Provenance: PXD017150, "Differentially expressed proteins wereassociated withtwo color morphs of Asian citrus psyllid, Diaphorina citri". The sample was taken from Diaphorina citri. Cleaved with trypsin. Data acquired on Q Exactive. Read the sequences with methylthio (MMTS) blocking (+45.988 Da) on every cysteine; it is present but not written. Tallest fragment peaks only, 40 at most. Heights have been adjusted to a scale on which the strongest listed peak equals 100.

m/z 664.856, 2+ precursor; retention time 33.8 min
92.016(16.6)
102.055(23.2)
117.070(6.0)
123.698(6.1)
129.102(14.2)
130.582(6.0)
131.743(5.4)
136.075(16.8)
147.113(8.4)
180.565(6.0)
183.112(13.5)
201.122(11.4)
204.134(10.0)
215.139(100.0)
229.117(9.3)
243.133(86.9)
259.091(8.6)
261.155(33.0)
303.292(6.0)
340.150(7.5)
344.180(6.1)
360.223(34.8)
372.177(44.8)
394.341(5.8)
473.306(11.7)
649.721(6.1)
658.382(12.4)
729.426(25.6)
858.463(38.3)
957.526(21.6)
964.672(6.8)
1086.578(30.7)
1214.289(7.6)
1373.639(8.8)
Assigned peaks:
* 147.113 = y(1) +K
* 204.134 = y(2) +G
* 261.155 = y(3) +G
* 360.223 = y(4) +V
* 473.306 = y(5) +I
* 658.382 = y(7) +NA
* 729.426 = y(8) +A
* 858.463 = y(9) +E
* 957.526 = y(10) +V
* 1086.578 = y(11) +E
* 243.133 = b(2) +LE
* 372.177 = b(3) +E
* 129.102 = y(1)-H2O
* 215.139 = a(2)
* 344.180 = a(3)
* 201.122 = internal EV-CO
* 229.117 = internal EV
* 259.091 = internal EE
* 102.055 = imm(E)
Putative IDs:
1. LEEVEANAIVGGK, 0.99
Mods: none
Molecular formula: C57H97N15O21
Calculated mass: 1327.6983 Da
Intensity explained: 81%
Protein match: Paramyosin, long form (LOC103508718, A0A3Q0IRX6)
Residues: 1197-1209
Species: Diaphorina citri
Neutral mass: 1327.697 Da
Residues whose order the peaks leave open: L1-E2, N7-A8